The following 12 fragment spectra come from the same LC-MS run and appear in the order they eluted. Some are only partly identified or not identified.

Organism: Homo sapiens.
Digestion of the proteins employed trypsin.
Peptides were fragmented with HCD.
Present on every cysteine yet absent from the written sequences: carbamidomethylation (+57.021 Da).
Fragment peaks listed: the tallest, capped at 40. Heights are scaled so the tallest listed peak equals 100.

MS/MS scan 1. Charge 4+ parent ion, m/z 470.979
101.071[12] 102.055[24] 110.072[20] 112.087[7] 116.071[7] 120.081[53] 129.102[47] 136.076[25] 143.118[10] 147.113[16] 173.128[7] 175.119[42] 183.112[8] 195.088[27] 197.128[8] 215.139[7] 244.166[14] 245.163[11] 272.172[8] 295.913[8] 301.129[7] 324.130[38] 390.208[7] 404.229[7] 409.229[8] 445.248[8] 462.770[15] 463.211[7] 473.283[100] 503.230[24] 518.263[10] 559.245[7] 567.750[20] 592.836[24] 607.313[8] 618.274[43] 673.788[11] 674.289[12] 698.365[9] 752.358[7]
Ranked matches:
* FKQLETEQREEQCR (prob. 90%)
Elemental formula: C77H125N25O28S
Cleavages seen: 6 of 13
Source protein: Phosducin-like protein (PDCL, Q13371)
Precursor neutral mass: 1879.887 Da
Peak assignments:
101.071[12] [Q immonium] 102.055[24] [E immonium] 110.072[20] [?] 112.087[7] [R-NH3 immonium] 116.071[7] [?] 120.081[53] [F immonium] 129.102[47] [?] 136.076[25] [?] 143.118[10] [?] 147.113[16] [?] 173.128[7] [?] 175.119[42] [y1+] 183.112[8] [?] 195.088[27] [?] 197.128[8] [?] 215.139[7] [?] 244.166[14] [?] 245.163[11] [?] 272.172[8] [?] 295.913[8] [?] 301.129[7] [?] 324.130[38] [?] 390.208[7] [?] 404.229[7] [b3+] 409.229[8] [?] 445.248[8] [?] 462.770[15] [?] 463.211[7] [y3+] 473.283[100] [?] 503.230[24] [y7++] 518.263[10] [?] 559.245[7] [y8-NH3++] 567.750[20] [y8++] 592.836[24] [?] 607.313[8] [?] 618.274[43] [y9++] 673.788[11] [y10-H2O++] 674.289[12] [y10-NH3++] 698.365[9] [?] 752.358[7] [?]

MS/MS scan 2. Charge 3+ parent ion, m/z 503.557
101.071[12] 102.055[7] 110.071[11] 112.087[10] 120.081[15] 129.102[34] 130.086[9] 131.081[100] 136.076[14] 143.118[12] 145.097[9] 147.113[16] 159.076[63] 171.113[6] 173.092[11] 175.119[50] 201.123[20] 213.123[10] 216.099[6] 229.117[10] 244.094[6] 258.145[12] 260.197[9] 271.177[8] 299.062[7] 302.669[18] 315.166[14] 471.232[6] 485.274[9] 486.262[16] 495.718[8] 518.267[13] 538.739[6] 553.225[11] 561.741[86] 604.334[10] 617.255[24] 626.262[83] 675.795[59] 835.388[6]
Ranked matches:
* SAVENCQ[+0.9840]DSWRR (prob. 50%)
* SAVEN[+0.9840]CQDSWRR (prob. 35%)
The peaks do not settle the modification site.
Source protein: 6-phosphogluconate dehydrogenase, decarboxylating (PGD, P52209)
Precursor neutral mass: 1507.649 Da
Peak assignments for the first candidate:
101.071[12] [?] 102.055[7] [E immonium] 110.071[11] [?] 112.087[10] [R-NH3 immonium] 120.081[15] [?] 129.102[34] [?] 130.086[9] [?] 131.081[100] [a2+] 136.076[14] [?] 143.118[12] [internal AV-CO] 145.097[9] [?] 147.113[16] [?] 159.076[63] [b2+] 171.113[6] [internal AV] 173.092[11] [?] 175.119[50] [y1+] 201.123[20] [internal VE-CO] 213.123[10] [?] 216.099[6] [internal EN-CO] 229.117[10] [internal VE] 244.094[6] [internal EN] 258.145[12] [b3+] 260.197[9] [?] 271.177[8] [?] 299.062[7] [?] 302.669[18] [y4++] 315.166[14] [?] 471.232[6] [?] 485.274[9] [?] 486.262[16] [?] 495.718[8] [y7-H2O++] 518.267[13] [?] 538.739[6] [?] 553.225[11] [y8-NH3++] 561.741[86] [y8++] 604.334[10] [y4+] 617.255[24] [y9-H2O++] 626.262[83] [y9++] 675.795[59] [y10++] 835.388[6] [?]

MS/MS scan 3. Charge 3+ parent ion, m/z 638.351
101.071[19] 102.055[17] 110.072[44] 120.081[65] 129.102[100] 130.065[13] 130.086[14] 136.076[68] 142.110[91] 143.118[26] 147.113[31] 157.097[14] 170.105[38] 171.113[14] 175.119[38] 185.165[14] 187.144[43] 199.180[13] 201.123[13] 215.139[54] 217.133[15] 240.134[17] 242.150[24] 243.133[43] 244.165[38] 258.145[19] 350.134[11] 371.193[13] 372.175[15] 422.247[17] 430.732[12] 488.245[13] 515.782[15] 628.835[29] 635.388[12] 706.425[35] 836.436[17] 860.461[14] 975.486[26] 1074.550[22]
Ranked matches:
* IEELQLIVN[+0.9840]DKSQNLR (prob. 90%)
Elemental formula: C82H141N23O29
Cleavages seen: 6 of 15
Source protein: 26S proteasome regulatory subunit 8 (PSMC5, P62195)
Precursor neutral mass: 1912.031 Da
Peak assignments:
101.071[19] [Q immonium] 102.055[17] [E immonium] 110.072[44] [?] 120.081[65] [?] 129.102[100] [?] 130.065[13] [?] 130.086[14] [?] 136.076[68] [?] 142.110[91] [?] 143.118[26] [?] 147.113[31] [?] 157.097[14] [?] 170.105[38] [?] 171.113[14] [?] 175.119[38] [y1+] 185.165[14] [?] 187.144[43] [?] 199.180[13] [?] 201.123[13] [?] 215.139[54] [a2+] 217.133[15] [?] 240.134[17] [?] 242.150[24] [?] 243.133[43] [b2+] 244.165[38] [?] 258.145[19] [?] 350.134[11] [?] 371.193[13] [internal ELQ] 372.175[15] [b3+] 422.247[17] [?] 430.732[12] [y7++] 488.245[13] [y8++] 515.782[15] [?] 628.835[29] [?] 635.388[12] [?] 706.425[35] [?] 836.436[17] [?] 860.461[14] [y7+] 975.486[26] [y8+] 1074.550[22] [y9+]

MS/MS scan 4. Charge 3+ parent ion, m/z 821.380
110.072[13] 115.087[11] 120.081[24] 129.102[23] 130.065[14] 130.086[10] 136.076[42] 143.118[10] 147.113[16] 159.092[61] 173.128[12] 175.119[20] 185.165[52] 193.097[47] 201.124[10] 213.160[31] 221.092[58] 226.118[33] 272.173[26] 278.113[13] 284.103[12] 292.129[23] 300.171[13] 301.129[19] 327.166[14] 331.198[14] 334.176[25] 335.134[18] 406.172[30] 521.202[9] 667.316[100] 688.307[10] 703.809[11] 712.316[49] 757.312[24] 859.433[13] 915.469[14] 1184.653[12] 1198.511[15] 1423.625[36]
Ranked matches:
* GYIWNYGAIPQTWEDPGHNDK with an M+1 precursor (prob. 90%)
Elemental formula: C113H153N29O34
Cleavages seen: 6 of 20
Source protein: Inorganic pyrophosphatase (PPA1, Q15181)
Precursor neutral mass: 2461.118 Da (M+1 peak)
Peak assignments:
110.072[13] [H immonium] 115.087[11] [?] 120.081[24] [?] 129.102[23] [y1-H2O+] 130.065[14] [?] 130.086[10] [y1-NH3+] 136.076[42] [Y immonium] 143.118[10] [?] 147.113[16] [y1+] 159.092[61] [W immonium] 173.128[12] [?] 175.119[20] [?] 185.165[52] [?] 193.097[47] [a2+] 201.124[10] [?] 213.160[31] [?] 221.092[58] [b2+] 226.118[33] [internal PQ] 272.173[26] [?] 278.113[13] [internal NY] 284.103[12] [?] 292.129[23] [internal YGA] 300.171[13] [internal IW] 301.129[19] [internal WN] 327.166[14] [internal PQT] 331.198[14] [?] 334.176[25] [b3+] 335.134[18] [internal NYG] 406.172[30] [internal NYGA] 521.202[9] [?] 667.316[100] [y6+] 688.307[10] [?] 703.809[11] [y12-NH3++] 712.316[49] [y12++] 757.312[24] [internal PQTWED] 859.433[13] [?] 915.469[14] [?] 1184.653[12] [?] 1198.511[15] [y10+] 1423.625[36] [y12+]

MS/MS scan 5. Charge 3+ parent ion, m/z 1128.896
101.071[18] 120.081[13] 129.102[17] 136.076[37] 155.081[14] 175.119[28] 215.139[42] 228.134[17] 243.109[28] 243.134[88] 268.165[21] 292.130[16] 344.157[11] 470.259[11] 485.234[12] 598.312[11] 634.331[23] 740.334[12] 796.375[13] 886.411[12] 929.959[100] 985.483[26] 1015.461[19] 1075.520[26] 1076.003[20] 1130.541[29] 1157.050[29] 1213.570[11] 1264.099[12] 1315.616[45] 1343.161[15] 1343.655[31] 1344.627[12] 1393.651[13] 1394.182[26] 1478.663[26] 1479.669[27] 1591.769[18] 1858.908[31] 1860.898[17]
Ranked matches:
* IEINQTGTTLYYQPGLLYGGSVEHDCSVLR with an M+1 precursor (prob. 90%)
Elemental formula: C149H231N39O49S
Cleavages seen: 16 of 29
Source protein: RNA 3'-terminal phosphate cyclase-like protein (RCL1, Q9Y2P8)
Precursor neutral mass: 3383.666 Da (M+1 peak)
Peak assignments:
101.071[18] [Q immonium] 120.081[13] [?] 129.102[17] [?] 136.076[37] [Y immonium] 155.081[14] [internal PG] 175.119[28] [y1+] 215.139[42] [a2+] 228.134[17] [internal IN] 243.109[28] [internal NQ] 243.134[88] [b2+] 268.165[21] [internal PGL] 292.130[16] [internal YQ] 344.157[11] [internal NQT] 470.259[11] [b4+] 485.234[12] [internal EINQ] 598.312[11] [b5+] 634.331[23] [y5+] 740.334[12] [?] 796.375[13] [y14++] 886.411[12] [y7+] 929.959[100] [y17++] 985.483[26] [y18-NH3++] 1015.461[19] [y8+] 1075.520[26] [y19++] 1076.003[20] [?] 1130.541[29] [?] 1157.050[29] [y20++] 1213.570[11] [y21++] 1264.099[12] [y22++] 1315.616[45] [y12+] 1343.161[15] [y24++] 1343.655[31] [y24++ iso1] 1344.627[12] [?] 1393.651[13] [y25++] 1394.182[26] [?] 1478.663[26] [y13+] 1479.669[27] [y13+ iso1] 1591.769[18] [y14+] 1858.908[31] [y17+] 1860.898[17] [?]

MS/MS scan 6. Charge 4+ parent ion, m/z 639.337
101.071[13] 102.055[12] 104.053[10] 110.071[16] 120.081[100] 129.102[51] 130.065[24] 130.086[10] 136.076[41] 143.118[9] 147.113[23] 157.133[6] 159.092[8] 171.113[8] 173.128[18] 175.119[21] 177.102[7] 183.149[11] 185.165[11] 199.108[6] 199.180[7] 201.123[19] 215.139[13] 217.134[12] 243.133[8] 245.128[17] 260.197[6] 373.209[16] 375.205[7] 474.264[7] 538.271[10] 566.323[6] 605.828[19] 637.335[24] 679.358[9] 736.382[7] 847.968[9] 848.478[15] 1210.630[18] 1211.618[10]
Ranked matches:
* M[+15.9949]KVYVPTGFSAFPFELLHTPEK (prob. 90%)
Elemental formula: C122H180N26O32S
Cleavages seen: 8 of 21
Source protein: Epoxide hydrolase 1 (EPHX1, P07099)
Precursor neutral mass: 2553.319 Da
Peak assignments:
101.071[13] [?] 102.055[12] [E immonium] 104.053[10] [M immonium] 110.071[16] [H immonium] 120.081[100] [F immonium] 129.102[51] [y1-H2O+] 130.065[24] [?] 130.086[10] [y1-NH3+] 136.076[41] [Y immonium] 143.118[9] [?] 147.113[23] [y1+] 157.133[6] [?] 159.092[8] [?] 171.113[8] [internal PT-CO] 173.128[18] [?] 175.119[21] [?] 177.102[7] [?] 183.149[11] [?] 185.165[11] [?] 199.108[6] [internal PT] 199.180[7] [?] 201.123[19] [?] 215.139[13] [internal EL-CO] 217.134[12] [internal FP-CO] 243.133[8] [internal EL] 245.128[17] [internal FP] 260.197[6] [?] 373.209[16] [y3+] 375.205[7] [b3+] 474.264[7] [y4+] 538.271[10] [b4+] 566.323[6] [?] 605.828[19] [y10++] 637.335[24] [b5+] 679.358[9] [y11++] 736.382[7] [?] 847.968[9] [?] 848.478[15] [?] 1210.630[18] [y10+] 1211.618[10] [?]

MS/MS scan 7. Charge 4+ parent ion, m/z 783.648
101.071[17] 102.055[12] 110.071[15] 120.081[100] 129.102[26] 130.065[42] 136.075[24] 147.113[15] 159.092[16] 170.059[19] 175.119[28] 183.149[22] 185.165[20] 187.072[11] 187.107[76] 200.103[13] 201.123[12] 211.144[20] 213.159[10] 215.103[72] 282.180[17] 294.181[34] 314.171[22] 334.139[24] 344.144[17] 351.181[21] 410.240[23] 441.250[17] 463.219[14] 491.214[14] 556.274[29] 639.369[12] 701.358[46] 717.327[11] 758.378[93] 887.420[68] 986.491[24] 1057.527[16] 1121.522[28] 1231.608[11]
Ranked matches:
* DVVFNYLHATAFQGTPLAQAVEGPSENVR with an M+1 precursor (prob. 90%)
Elemental formula: C140H212N38O44
Cleavages seen: 9 of 28
Source protein: Cytochrome b-c1 complex subunit 1, mitochondrial (UQCRC1, P31930)
Precursor neutral mass: 3130.563 Da (M+1 peak)
Peak assignments:
101.071[17] [Q immonium] 102.055[12] [E immonium] 110.071[15] [H immonium] 120.081[100] [F immonium] 129.102[26] [?] 130.065[42] [?] 136.075[24] [Y immonium] 147.113[15] [?] 159.092[16] [?] 170.059[19] [?] 175.119[28] [y1+] 183.149[22] [internal PL-CO] 185.165[20] [?] 187.072[11] [internal EG] 187.107[76] [a2+] 200.103[13] [internal AQ] 201.123[12] [?] 211.144[20] [internal PL] 213.159[10] [?] 215.103[72] [b2+] 282.180[17] [internal PLA] 294.181[34] [?] 314.171[22] [b3+] 334.139[24] [?] 344.144[17] [?] 351.181[21] [y6++] 410.240[23] [internal PLAQ] 441.250[17] [?] 463.219[14] [?] 491.214[14] [?] 556.274[29] [?] 639.369[12] [?] 701.358[46] [y6+] 717.327[11] [?] 758.378[93] [y7+] 887.420[68] [y8+] 986.491[24] [y9+] 1057.527[16] [y10+] 1121.522[28] [?] 1231.608[11] [b11+]

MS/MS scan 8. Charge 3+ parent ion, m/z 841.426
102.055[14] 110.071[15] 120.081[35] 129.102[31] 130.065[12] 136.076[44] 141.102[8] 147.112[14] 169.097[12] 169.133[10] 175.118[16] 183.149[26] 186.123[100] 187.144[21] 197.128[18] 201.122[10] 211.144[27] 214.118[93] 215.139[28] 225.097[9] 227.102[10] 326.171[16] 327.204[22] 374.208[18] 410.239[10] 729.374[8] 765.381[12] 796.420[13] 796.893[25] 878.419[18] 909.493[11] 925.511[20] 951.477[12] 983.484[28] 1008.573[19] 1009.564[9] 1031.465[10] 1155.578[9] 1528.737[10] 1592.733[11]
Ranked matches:
* NVITEPIYPEVVHM[+15.9949]FAVNMFR (prob. 65%)
* NVITEPIYPEVVHMFAVNM[+15.9949]FR (prob. 25%)
The peaks do not settle the modification site.
Source protein: Serine/threonine-protein phosphatase 2A 56 kDa regulatory subunit gamma isoform (PPP2R5C, Q13362)
Precursor neutral mass: 2521.256 Da
Peak assignments for the first candidate:
102.055[14] [E immonium] 110.071[15] [H immonium] 120.081[35] [F immonium] 129.102[31] [?] 130.065[12] [?] 136.076[44] [Y immonium] 141.102[8] [?] 147.112[14] [?] 169.097[12] [?] 169.133[10] [?] 175.118[16] [y1+] 183.149[26] [internal PI-CO] 186.123[100] [a2+] 187.144[21] [internal IT-CO] 197.128[18] [internal IT-H2O] 201.122[10] [?] 211.144[27] [internal PI] 214.118[93] [b2+] 215.139[28] [internal IT] 225.097[9] [?] 227.102[10] [internal EP] 326.171[16] [internal PEV] 327.204[22] [b3+] 374.208[18] [internal PIY] 410.239[10] [b4-H2O+] 729.374[8] [?] 765.381[12] [?] 796.420[13] [?] 796.893[25] [y13++] 878.419[18] [y14++] 909.493[11] [?] 925.511[20] [?] 951.477[12] [?] 983.484[28] [y16++] 1008.573[19] [?] 1009.564[9] [?] 1031.465[10] [y8+] 1155.578[9] [?] 1528.737[10] [?] 1592.733[11] [?]

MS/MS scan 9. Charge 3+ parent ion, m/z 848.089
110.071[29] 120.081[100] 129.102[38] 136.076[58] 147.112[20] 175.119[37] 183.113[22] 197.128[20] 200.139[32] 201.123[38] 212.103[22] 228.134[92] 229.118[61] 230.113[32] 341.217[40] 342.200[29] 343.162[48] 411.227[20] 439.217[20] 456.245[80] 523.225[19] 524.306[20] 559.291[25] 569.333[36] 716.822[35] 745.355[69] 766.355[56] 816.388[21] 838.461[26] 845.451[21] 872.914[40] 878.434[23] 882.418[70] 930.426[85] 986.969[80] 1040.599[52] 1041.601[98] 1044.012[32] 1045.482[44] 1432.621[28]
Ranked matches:
* LDINLLDNVVNCLYHGEGAQQR with an M+1 precursor (prob. 90%)
Elemental formula: C108H173N33O36S
Cleavages seen: 13 of 21
Source protein: Exportin-1 (XPO1, O14980)
Precursor neutral mass: 2541.245 Da (M+1 peak)
Peak assignments:
110.071[29] [H immonium] 120.081[100] [?] 129.102[38] [?] 136.076[58] [Y immonium] 147.112[20] [?] 175.119[37] [y1+] 183.113[22] [?] 197.128[20] [?] 200.139[32] [internal IN-CO] 201.123[38] [a2+] 212.103[22] [?] 228.134[92] [internal IN] 229.118[61] [b2+] 230.113[32] [?] 341.217[40] [internal INL] 342.200[29] [b3+] 343.162[48] [internal DIN] 411.227[20] [?] 439.217[20] [b4-NH3+] 456.245[80] [b4+] 523.225[19] [?] 524.306[20] [?] 559.291[25] [y5+] 569.333[36] [b5+] 716.822[35] [y12++] 745.355[69] [y7+] 766.355[56] [y13++] 816.388[21] [?] 838.461[26] [?] 845.451[21] [?] 872.914[40] [y15++] 878.434[23] [?] 882.418[70] [y8+] 930.426[85] [y16++] 986.969[80] [y17++] 1040.599[52] [?] 1041.601[98] [?] 1044.012[32] [?] 1045.482[44] [y9+] 1432.621[28] [y12+]

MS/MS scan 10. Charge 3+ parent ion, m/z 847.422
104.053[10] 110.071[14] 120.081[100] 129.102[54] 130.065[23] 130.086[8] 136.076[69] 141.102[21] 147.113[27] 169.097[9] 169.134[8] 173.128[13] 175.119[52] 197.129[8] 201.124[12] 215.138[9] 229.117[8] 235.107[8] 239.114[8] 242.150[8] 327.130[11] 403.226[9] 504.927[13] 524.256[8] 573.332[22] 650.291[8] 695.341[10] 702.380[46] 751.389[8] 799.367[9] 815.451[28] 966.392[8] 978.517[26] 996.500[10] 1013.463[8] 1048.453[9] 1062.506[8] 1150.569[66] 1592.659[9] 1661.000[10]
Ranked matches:
* APNDFKLQDFNVGDYIEAVLDR with an M+1 precursor (prob. 90%)
Elemental formula: C114H171N29O37
Cleavages seen: 8 of 21
Source protein: Glycogen phosphorylase, brain form (PYGB, P11216)
Precursor neutral mass: 2539.244 Da (M+1 peak)
Peak assignments:
104.053[10] [?] 110.071[14] [?] 120.081[100] [F immonium] 129.102[54] [?] 130.065[23] [?] 130.086[8] [?] 136.076[69] [Y immonium] 141.102[21] [a2+] 147.113[27] [?] 169.097[9] [b2+] 169.134[8] [?] 173.128[13] [?] 175.119[52] [y1+] 197.129[8] [?] 201.124[12] [internal LD-CO] 215.138[9] [?] 229.117[8] [internal LD] 235.107[8] [?] 239.114[8] [?] 242.150[8] [internal LQ] 327.130[11] [internal PND] 403.226[9] [y3+] 504.927[13] [?] 524.256[8] [?] 573.332[22] [y5+] 650.291[8] [?] 695.341[10] [b12++] 702.380[46] [y6+] 751.389[8] [?] 799.367[9] [?] 815.451[28] [y7+] 966.392[8] [?] 978.517[26] [y8+] 996.500[10] [?] 1013.463[8] [?] 1048.453[9] [?] 1062.506[8] [?] 1150.569[66] [y10+] 1592.659[9] [?] 1661.000[10] [?]

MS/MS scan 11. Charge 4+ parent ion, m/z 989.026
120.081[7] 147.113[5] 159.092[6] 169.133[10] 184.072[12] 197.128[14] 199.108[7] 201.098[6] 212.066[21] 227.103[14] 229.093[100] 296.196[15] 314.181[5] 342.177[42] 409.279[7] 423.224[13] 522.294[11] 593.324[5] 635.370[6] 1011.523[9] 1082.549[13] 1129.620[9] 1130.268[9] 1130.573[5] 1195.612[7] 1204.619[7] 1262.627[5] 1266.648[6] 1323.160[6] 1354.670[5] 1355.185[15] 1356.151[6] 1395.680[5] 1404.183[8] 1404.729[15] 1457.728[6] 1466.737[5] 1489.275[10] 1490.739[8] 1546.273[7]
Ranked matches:
* NNIPEPVVIGIVWSSVM[+15.9949]STVEWNKKEELVAEQAIK (prob. 60%)
* something unlisted (prob. 40%)
Precursor neutral mass: 3952.075 Da
Peak assignments:
120.081[7] [?] 147.113[5] [y1+] 159.092[6] [W immonium] 169.133[10] [internal PV-CO] 184.072[12] [?] 197.128[14] [internal PV] 199.108[7] [internal PE-CO] 201.098[6] [a2+] 212.066[21] [b2-NH3+] 227.103[14] [internal PE] 229.093[100] [b2+] 296.196[15] [internal PVV] 314.181[5] [a3+] 342.177[42] [b3+] 409.279[7] [internal PVVI] 423.224[13] [internal PEPV] 522.294[11] [internal PEPVV] 593.324[5] [?] 635.370[6] [?] 1011.523[9] [?] 1082.549[13] [?] 1129.620[9] [y10+] 1130.268[9] [?] 1130.573[5] [?] 1195.612[7] [?] 1204.619[7] [y32+++] 1262.627[5] [?] 1266.648[6] [?] 1323.160[6] [?] 1354.670[5] [y23++] 1355.185[15] [?] 1356.151[6] [?] 1395.680[5] [y24-NH3++] 1404.183[8] [?] 1404.729[15] [?] 1457.728[6] [?] 1466.737[5] [?] 1489.275[10] [y26++] 1490.739[8] [?] 1546.273[7] [?]

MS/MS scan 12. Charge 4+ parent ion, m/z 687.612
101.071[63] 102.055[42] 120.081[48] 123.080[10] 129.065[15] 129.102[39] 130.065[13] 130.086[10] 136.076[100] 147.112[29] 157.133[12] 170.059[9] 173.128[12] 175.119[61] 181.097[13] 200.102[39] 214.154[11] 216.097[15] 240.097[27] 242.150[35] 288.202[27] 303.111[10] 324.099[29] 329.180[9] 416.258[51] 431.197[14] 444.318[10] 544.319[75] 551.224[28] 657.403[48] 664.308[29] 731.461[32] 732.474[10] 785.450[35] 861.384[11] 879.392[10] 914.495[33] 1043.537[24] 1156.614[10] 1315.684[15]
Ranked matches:
* YCVQLSQIQAQISALEEQLQQIR with an M+1 precursor (prob. 90%)
Elemental formula: C118H196N34O39S
Cleavages seen: 13 of 22
Source protein: Keratin, type I cytoskeletal 10 (KRT10, P13645)
Precursor neutral mass: 2746.419 Da (M+1 peak)
Peak assignments:
101.071[63] [Q immonium] 102.055[42] [E immonium] 120.081[48] [?] 123.080[10] [?] 129.065[15] [?] 129.102[39] [?] 130.065[13] [?] 130.086[10] [?] 136.076[100] [Y immonium] 147.112[29] [?] 157.133[12] [?] 170.059[9] [?] 173.128[12] [?] 175.119[61] [y1+] 181.097[13] [?] 200.102[39] [internal QA] 214.154[11] [internal QL-CO] 216.097[15] [internal SQ] 240.097[27] [?] 242.150[35] [internal QL] 288.202[27] [y2+] 303.111[10] [?] 324.099[29] [b2+] 329.180[9] [internal QLS] 416.258[51] [y3+] 431.197[14] [?] 444.318[10] [?] 544.319[75] [y4+] 551.224[28] [b4+] 657.403[48] [y5+] 664.308[29] [b5+] 731.461[32] [?] 732.474[10] [?] 785.450[35] [y6+] 861.384[11] [b7-H2O+] 879.392[10] [b7+] 914.495[33] [y7+] 1043.537[24] [y8+] 1156.614[10] [y9+] 1315.684[15] [?]